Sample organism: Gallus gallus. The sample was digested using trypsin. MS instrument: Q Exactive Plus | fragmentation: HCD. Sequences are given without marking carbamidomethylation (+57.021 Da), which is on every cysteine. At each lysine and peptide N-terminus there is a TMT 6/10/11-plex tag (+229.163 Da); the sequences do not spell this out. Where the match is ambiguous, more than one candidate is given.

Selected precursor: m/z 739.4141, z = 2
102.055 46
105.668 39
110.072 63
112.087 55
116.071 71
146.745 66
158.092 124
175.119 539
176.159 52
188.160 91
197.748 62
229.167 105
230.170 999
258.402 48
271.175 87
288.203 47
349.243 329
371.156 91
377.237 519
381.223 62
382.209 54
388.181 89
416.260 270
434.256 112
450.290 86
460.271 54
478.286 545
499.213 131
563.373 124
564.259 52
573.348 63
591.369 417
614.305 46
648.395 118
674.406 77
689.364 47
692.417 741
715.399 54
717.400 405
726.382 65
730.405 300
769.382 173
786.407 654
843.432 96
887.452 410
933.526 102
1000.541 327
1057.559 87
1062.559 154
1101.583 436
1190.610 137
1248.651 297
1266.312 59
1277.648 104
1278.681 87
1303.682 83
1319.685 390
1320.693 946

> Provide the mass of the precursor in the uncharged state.
The neutral mass is 1476.814 Da, from (m/z − 1.00728) × 2.

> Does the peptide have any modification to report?
Modifications to report: none.

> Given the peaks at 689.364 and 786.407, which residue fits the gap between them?
Taking the difference yields 97.043, in agreement with proline (P), residue mass 97.053.

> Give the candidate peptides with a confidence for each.
FTITPGSEQIR (99%)

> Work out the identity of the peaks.
102.06  imm E
112.09  imm R-NH3
158.09  y1-NH3
175.12  y1
230.17  intact tag
271.18  y2-NH3
288.20  y2
349.24  a1
371.16  PGSE internal
377.24  b1
416.26  y3
450.29  a2
460.27  b2-H2O
478.29  b2
499.21  PGSEQ internal
563.37  a3
591.37  b3
674.41  b4-H2O
689.36  y6
692.42  b4
730.41  parent-H2O^2+
769.38  y7-NH3
786.41  y7
887.45  y8
933.53  b7
1000.54  y9
1062.56  b8
1101.58  y10
1190.61  b9